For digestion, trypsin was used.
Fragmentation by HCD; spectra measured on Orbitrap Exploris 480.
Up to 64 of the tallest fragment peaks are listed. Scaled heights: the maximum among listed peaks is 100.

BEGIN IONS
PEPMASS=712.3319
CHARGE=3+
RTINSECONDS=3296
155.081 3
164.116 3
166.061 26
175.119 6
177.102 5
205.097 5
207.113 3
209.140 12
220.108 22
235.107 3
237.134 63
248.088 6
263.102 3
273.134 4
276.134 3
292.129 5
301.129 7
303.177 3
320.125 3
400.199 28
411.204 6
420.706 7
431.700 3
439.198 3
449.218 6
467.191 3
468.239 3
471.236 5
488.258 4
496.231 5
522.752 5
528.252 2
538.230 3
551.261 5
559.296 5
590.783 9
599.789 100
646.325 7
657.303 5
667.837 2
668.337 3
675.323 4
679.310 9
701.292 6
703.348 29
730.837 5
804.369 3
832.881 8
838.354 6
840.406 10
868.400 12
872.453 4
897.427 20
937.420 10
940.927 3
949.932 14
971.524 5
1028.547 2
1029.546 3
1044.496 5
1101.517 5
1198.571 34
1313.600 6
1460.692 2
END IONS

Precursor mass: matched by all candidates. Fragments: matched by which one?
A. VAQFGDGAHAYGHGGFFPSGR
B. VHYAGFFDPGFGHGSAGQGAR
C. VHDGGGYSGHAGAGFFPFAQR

B = VHYAGFFDPGFGHGSAGQGAR.

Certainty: 99%
Peak assignments: 175.119 y1; 303.177 y3; 488.258 y5; 559.296 y6; 646.325 y7; 703.348 y8; 840.406 y9; 420.706 y9²⁺; 897.427 y10; 449.218 y10²⁺; 1044.496 y11; 522.752 y11²⁺; 1101.517 y12; 551.261 y12²⁺; 1198.571 y13; 599.789 y13²⁺; 1313.600 y14; 657.303 y14²⁺; 730.837 y15²⁺; 804.369 y16²⁺; 832.881 y17²⁺; 868.400 y18²⁺; 949.932 y19²⁺; 679.310 y20³⁺; 237.134 b2; 400.199 b3; 471.236 b4; 528.252 b5; 675.323 b6; 937.420 b8; 590.783 y13-H2O²⁺; 940.927 y19-H2O²⁺; 209.140 a2; 155.081 PG internal; 177.102 GF-CO internal; 205.097 GF internal; 207.113 YA-CO internal; 235.107 YA internal; 263.102 FD internal; 273.134 HY-CO internal; 276.134 AGF internal; 292.129 YAG internal; 301.129 HY internal; 439.198 YAGF internal; 467.191 GFFD internal; 496.231 PGFGH internal